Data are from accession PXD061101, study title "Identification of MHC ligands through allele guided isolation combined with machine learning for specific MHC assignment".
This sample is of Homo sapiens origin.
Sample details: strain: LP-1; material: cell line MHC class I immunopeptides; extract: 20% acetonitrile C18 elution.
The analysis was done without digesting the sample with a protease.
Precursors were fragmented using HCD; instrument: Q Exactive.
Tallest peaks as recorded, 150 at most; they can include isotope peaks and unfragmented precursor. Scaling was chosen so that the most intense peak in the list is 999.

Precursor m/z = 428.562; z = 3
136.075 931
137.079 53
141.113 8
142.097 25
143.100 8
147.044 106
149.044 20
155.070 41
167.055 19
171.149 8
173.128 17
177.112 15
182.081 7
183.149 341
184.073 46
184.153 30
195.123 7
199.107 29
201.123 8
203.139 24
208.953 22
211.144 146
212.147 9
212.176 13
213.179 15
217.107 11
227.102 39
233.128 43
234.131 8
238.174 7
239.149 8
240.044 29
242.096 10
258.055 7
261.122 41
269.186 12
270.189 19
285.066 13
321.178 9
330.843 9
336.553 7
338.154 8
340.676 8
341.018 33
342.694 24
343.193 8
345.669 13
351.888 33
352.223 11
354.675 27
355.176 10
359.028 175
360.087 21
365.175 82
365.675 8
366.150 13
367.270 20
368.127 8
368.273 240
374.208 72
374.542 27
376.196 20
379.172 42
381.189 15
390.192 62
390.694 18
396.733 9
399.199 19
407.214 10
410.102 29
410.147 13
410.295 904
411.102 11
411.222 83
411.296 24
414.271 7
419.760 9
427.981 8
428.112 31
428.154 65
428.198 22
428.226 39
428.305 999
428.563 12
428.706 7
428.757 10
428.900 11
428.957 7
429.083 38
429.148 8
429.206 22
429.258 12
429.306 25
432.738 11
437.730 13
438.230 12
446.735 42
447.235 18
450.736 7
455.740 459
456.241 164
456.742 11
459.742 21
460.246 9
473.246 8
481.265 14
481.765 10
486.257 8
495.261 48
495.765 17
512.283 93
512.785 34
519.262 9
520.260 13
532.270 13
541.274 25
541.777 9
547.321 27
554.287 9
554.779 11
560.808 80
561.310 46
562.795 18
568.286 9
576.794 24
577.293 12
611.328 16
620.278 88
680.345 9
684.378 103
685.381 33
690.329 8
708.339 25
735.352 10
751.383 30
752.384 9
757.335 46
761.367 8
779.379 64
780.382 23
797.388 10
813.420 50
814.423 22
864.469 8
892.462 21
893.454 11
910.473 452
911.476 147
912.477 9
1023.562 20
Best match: YPLPEHRSTAL (99%)
Theoretical neutral mass: 1282.6670 Da | Intensity explained: 46% | Bonds covered: 9 of 10 | From protein: WASH complex subunit 5 (WASHC5, Q12768) | Protein's organism: Homo sapiens | Precursor neutral mass: 1282.664 Da
Ions assigned: {"203.14": "y2", "547.32": "y5", "684.38": "y6", "342.69": "y6++", "813.42": "y7", "407.21": "y7++", "910.47": "y8", "455.74": "y8++", "1023.56": "y9", "512.28": "y9++", "560.81": "y10++", "261.12": "b2", "374.21": "b3", "893.45": "b7", "541.27": "b9++", "576.79": "b10++", "892.46": "y8-H2O", "446.74": "y8-H2O++", "532.27": "b9-H2O++", "233.13": "a2", "428.56": "precursor+++", "183.15": "PL-CO internal", "199.11": "PE-CO internal", "211.14": "PL internal", "227.10": "PE internal", "520.26": "PEHR internal", "708.34": "PEHRST internal", "136.08": "immonium Y", "137.08": "immonium Y isotope", "184.15": "PL-CO internal isotope", "212.15": "PL internal isotope", "234.13": "a2 isotope", "343.19": "y6++ isotope", "428.90": "precursor+++ isotope", "447.24": "y8-H2O++ isotope", "456.24": "y8++ isotope", "456.74": "y8++ 2nd isotope", "512.79": "y9++ isotope", "541.78": "b9++ isotope", "561.31": "y10++ isotope", "577.29": "b10++ isotope", "685.38": "y6 isotope", "814.42": "y7 isotope", "911.48": "y8 isotope", "912.48": "y8 2nd isotope"}